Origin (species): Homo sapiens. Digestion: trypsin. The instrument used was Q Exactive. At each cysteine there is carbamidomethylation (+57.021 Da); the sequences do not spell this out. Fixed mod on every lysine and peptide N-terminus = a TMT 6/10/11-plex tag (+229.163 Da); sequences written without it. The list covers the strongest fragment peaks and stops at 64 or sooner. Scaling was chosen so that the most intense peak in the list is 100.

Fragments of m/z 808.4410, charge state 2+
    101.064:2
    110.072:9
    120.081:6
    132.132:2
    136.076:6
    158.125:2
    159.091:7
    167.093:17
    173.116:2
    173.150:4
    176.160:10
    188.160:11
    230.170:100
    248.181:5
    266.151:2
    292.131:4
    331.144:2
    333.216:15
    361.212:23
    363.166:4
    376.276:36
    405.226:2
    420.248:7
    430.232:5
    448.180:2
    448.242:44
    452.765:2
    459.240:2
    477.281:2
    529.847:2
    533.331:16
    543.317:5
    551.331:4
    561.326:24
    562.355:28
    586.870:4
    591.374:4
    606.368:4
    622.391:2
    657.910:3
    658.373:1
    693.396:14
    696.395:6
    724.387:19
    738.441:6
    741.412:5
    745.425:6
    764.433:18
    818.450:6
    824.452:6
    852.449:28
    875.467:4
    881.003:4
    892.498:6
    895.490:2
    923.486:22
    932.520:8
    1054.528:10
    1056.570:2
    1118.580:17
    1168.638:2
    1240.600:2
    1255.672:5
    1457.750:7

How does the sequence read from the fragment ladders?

The precursor at m/z 808.4410, charge 2+, has a neutral mass of 1614.867 Da.

y-ion series, C-terminus onward, starting at 19.018 (water plus a proton):
y1 376.276: +357.258 = K(+229.16)
y2 562.355: +186.079 = W
y3 693.396: +131.041 = M
y4 764.433: +71.037 = A
y5 892.498: +128.065 = Q
y7 1168.638: +276.140 = a gap consistent with L/I + Y
y8 1255.672: +87.034 = S
Difference between MH+ and the last y ion: 360.20 = M with the terminal +229.16

b series, N-terminal end first, starting from the mass of a proton (1.007):
b1 361.212: +360.205 = M with the terminal +229.16
b2 448.242: +87.030 = S
b3 561.326: +113.084 = L/I
b4 724.387: +163.061 = Y
b5 852.449: +128.062 = Q
b6 923.486: +71.037 = A
b7 1054.528: +131.042 = M
b8 1240.600: +186.072 = W
Last b ion to MH+ minus water: 357.26 = K(+229.16)

Match = MSIYQAMWK, mass (calc.) = 1614.867 Da. Note that the steps do not separate L from I.

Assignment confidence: high
Peak annotations: 136.076 imm(Y), 159.091 imm(W), 230.170 tag ion, 292.131 int(YQ), 331.144 int(QAM), 333.216 a1, 361.212 b1, 363.166 int(YQA), 376.276 y1, 420.248 a2, 430.232 b2-H2O, 448.242 b2, 533.331 a3, 543.317 b3-H2O, 561.326 b3, 562.355 y2, 693.396 y3, 696.395 a4, 724.387 b4, 764.433 y4, 824.452 a5, 852.449 b5, 875.467 y5-NH3, 892.498 y5, 895.490 a6, 923.486 b6, 1054.528 b7, 1168.638 y7, 1240.600 b8, 1255.672 y8